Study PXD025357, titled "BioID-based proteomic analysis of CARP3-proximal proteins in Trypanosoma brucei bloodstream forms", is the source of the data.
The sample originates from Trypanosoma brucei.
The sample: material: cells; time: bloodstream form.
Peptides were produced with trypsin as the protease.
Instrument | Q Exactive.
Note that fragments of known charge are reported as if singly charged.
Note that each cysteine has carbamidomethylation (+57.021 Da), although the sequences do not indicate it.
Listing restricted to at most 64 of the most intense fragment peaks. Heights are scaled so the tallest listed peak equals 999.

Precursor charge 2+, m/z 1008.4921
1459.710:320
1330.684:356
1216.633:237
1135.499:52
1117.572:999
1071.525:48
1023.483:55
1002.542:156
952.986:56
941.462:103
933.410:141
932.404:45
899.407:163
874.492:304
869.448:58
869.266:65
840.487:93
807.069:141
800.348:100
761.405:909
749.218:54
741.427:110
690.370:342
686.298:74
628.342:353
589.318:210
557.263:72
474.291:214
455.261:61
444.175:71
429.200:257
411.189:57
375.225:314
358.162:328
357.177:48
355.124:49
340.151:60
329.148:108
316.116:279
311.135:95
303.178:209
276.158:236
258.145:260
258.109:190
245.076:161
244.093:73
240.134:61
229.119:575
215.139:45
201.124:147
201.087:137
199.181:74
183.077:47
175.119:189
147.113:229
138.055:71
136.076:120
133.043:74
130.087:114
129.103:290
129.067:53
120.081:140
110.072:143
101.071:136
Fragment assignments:
101.071  Imm-Q
129.103  y1-18
130.087  y1-17
147.113  y1
183.077  internal EA-18
201.087  internal EA
201.124  a2
229.119  b2
244.093  internal EN
245.076  internal DE
258.109  internal QE
258.145  y2-18
276.158  y2
311.135  internal EAQ-18
316.116  internal DEA
329.148  internal EAQ
340.151  b3-18
357.177  internal DQI
358.162  b3
375.225  y3
411.189  b4-18
429.200  b4
444.175  internal DEAQ
474.291  y4
557.263  b5
589.318  y5
686.298  b6
690.370  y6
761.405  y7
800.348  b7
874.492  y8
899.407  b8
1002.542  y9
1117.572  y10
1216.633  y11
1330.684  y12
1459.710  y13
Putative peptide: LDEAQENVDQIATDVVEK
Posterior probability: 0.99
Mods: none
Calculated monoisotopic mass: 2014.9695 Da
Mass error: +0.1 ppm
Observed mass: 2014.970 Da
Order taken from the database: L1-D2